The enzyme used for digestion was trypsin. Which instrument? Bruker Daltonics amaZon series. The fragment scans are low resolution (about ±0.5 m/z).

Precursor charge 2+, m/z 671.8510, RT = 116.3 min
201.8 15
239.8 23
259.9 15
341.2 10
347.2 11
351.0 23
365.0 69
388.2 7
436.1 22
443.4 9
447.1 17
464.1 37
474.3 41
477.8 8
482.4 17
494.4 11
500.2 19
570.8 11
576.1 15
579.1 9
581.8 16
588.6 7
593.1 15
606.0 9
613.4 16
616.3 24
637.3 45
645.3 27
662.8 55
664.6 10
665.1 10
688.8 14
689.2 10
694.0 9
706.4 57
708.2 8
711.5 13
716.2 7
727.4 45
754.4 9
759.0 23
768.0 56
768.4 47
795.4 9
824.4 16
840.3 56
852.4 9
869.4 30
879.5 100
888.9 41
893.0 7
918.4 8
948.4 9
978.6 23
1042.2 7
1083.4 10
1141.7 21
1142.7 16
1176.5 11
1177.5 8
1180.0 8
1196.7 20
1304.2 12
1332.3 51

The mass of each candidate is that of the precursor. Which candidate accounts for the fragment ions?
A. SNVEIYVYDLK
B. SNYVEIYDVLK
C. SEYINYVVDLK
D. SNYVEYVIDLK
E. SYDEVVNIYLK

B, namely SNYVEIYDVLK.

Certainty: 0.99
Labelled peaks:
* 474.3 = y4
* 637.3 = y5
* 879.5 = y7
* 978.6 = y8
* 1141.7 = y9
* 365.0 = b3
* 464.1 = b4
* 593.1 = b5
* 706.4 = b6
* 869.4 = b7
* 1083.4 = b9
* 1196.7 = b10
* 341.2 = y3-H2O
* 347.2 = b3-H2O
* 447.1 = b4-NH3
* 576.1 = b5-NH3
* 689.2 = b6-NH3
* 852.4 = b7-NH3
* 436.1 = a4
* 662.8 = parent-H2O^2
* 1142.7 = y9+i